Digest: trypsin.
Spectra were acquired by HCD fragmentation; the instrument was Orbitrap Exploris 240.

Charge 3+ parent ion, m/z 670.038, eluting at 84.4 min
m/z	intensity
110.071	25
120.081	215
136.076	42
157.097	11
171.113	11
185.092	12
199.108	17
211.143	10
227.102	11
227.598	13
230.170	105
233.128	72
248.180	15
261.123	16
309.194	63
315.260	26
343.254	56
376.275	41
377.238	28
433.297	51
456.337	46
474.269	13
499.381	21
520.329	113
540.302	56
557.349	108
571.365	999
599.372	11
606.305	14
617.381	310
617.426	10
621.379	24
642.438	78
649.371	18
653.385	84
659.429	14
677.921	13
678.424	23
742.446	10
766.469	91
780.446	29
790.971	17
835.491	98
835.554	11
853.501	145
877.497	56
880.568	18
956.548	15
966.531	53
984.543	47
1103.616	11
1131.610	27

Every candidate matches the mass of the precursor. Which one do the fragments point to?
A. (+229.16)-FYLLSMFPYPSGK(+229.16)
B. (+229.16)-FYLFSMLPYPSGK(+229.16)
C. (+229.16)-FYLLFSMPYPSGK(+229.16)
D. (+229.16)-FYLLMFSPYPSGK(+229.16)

(+229.16)-FYLLSMFPYPSGK(+229.16), candidate A. b and y ions with a match: 14 for A, 11 for B, 12 for C and 12 for D.

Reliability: 0.99
Annotation:
y4: 617.381
imm(F): 120.081
b5: 853.501
y3: 520.329
intact tag: 230.170
b5-H2O: 835.491
b4: 766.469
b3: 653.385
int PY-CO: 233.128
y4^2+: 309.194
y6: 877.497
b2: 540.302
b6-H2O: 966.531
y2: 433.297
b6: 984.543
imm(Y): 136.076
y1: 376.275
y5: 780.446
b1: 377.238
b7: 1131.610
int PY: 261.123
a6: 956.548
int PS: 185.092
y4-H2O: 599.372
a7: 1103.616
int PS-CO: 157.097